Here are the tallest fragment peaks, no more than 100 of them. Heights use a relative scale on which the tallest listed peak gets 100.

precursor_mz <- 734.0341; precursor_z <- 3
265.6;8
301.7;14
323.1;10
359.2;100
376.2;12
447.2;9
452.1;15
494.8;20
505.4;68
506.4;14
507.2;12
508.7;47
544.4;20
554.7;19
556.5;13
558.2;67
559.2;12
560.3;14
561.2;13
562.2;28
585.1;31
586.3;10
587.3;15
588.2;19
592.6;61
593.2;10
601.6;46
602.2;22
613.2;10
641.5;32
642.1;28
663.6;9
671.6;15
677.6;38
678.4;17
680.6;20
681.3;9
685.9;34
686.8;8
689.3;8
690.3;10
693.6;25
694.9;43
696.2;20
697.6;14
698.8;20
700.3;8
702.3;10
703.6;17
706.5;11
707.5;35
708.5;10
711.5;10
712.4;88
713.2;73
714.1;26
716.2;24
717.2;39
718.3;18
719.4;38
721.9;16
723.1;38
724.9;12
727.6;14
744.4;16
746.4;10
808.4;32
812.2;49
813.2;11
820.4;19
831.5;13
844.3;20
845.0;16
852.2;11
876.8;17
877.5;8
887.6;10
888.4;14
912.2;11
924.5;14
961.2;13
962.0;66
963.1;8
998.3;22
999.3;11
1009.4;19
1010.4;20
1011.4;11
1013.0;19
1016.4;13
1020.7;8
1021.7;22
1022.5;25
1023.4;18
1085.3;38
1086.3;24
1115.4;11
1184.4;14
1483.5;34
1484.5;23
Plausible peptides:
1. (tmt)-TRDDWLVSWVQSYC(cam)R	0.99
Precursor mass error: +3.2 ppm; Explained intensity: 43%; Bond coverage: 9 of 14; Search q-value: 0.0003; Species: Homo sapiens; Neutral mass: 2199.080 Da; Stretches of unproven order: T1-D3, S12-R15
Fragment annotation:
301.7: b3 2+
359.2: b4 2+
452.1: b5 2+
508.7: b6 2+
558.2: b7 2+
585.1: y4
586.3: y4 isotope
592.6: y9 2+
601.6: b8 2+
602.2: b3
685.9: b9-H2O 2+
689.3: a4
694.9: b9 2+
713.2: y5
714.1: y5 isotope
717.2: b4
718.3: b4 isotope
744.4: b10 2+
808.4: b11 2+
812.2: y6
813.2: y6 isotope
924.5: b13-H2O 2+
998.3: y7
999.3: y7 isotope
1016.4: b6
1085.3: y8
1086.3: y8 isotope
1115.4: b7
1184.4: y9
1483.5: y11
1484.5: y11 isotope

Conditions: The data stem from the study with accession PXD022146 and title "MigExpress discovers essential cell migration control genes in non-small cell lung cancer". Source organism: Homo sapiens. The sample: material: cultured cells (cell lysate); medium: RPMI with 10% FBS. For digestion, trypsin was used. Spectra were recorded on Orbitrap Fusion Lumos using CID fragmentation. Fragment tolerance: 0.5 m/z.